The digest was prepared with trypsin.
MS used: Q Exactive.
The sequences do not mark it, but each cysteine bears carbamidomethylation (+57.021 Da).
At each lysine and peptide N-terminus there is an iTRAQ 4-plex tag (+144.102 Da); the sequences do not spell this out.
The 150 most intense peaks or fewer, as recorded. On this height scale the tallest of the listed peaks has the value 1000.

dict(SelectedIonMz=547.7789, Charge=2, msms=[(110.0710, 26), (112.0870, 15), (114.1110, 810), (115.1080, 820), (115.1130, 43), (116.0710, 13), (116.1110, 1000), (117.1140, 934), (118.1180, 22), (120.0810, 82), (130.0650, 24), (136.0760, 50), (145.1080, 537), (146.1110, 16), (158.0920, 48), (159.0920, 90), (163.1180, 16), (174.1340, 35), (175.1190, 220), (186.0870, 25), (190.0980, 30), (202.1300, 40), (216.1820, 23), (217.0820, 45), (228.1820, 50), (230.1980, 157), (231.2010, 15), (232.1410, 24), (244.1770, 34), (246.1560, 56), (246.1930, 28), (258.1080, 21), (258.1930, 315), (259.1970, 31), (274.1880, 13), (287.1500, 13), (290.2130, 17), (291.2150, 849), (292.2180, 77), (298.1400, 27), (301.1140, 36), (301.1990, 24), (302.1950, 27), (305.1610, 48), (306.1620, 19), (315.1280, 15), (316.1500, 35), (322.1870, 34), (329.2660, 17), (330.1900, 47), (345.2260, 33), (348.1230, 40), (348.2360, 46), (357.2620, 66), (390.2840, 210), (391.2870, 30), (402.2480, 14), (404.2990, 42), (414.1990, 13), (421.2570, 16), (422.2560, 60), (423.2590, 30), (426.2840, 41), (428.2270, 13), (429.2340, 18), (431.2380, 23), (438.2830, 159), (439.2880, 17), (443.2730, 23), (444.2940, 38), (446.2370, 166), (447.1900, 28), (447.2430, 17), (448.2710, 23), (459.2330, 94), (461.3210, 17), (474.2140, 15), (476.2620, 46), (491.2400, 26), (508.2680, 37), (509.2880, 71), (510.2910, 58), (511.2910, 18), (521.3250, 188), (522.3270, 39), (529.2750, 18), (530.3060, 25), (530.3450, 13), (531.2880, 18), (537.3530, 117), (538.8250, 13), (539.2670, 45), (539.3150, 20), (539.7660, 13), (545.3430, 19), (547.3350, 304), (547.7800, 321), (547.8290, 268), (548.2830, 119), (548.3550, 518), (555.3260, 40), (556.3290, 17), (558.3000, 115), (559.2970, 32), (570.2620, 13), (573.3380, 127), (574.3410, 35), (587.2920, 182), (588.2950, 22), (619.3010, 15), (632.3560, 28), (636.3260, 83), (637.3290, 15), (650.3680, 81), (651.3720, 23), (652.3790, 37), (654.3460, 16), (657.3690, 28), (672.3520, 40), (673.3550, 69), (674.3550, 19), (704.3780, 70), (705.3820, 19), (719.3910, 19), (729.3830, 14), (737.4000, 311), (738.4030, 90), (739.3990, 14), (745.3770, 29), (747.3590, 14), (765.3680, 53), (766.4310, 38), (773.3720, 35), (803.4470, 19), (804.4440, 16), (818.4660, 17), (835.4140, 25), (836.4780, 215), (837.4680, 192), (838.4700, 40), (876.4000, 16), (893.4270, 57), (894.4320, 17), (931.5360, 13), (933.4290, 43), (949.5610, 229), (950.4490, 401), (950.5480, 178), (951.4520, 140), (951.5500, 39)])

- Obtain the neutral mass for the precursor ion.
  First m/z − 1.00728, then × 2: 1093.543 Da.

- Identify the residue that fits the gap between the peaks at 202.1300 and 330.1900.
  The separation is 128.0600, consistent with glutamine (Q) at residue mass 128.0586.

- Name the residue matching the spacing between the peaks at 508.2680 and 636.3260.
  Delta = 128.0580; match: glutamine (Q) (residue mass 128.0586).

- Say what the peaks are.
  175.1190 y1+, 322.1870 y2+, 508.2680 y3+, 636.3260 y4+, 765.3680 y5+, 893.4270 y6+, 202.1300 b1+, 330.1900 b2+, 459.2330 b3+, 587.2920 b4+, 773.3720 b5+, 158.0920 y1-NH3+, 305.1610 y2-NH3+, 491.2400 y3-NH3+, 619.3010 y4-NH3+, 747.3590 y5-H2O+, 876.4000 y6-NH3+, 570.2620 b4-NH3+, 174.1340 a1+, 302.1950 a2+, 431.2380 a3+, 559.2970 a4+, 745.3770 a5+, 539.2670 parent-NH3++, 547.7800 parent++, 112.0870 immonium R-NH3, 120.0810 immonium F, 159.0920 immonium W, 145.1080 intact tag, 114.1110 tag reporter, 115.1080 tag reporter, 115.1130 tag reporter, 116.1110 tag reporter, 117.1140 tag reporter, 118.1180 tag reporter isotope, 146.1110 intact tag isotope, 306.1620 y2-NH3+ isotope, 539.7660 parent-NH3++ isotope, 548.2830 parent++ isotope, 588.2950 b4+ isotope, 637.3290 y4+ isotope, 894.4320 y6+ isotope

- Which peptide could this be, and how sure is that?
  GQEQWFR, 99%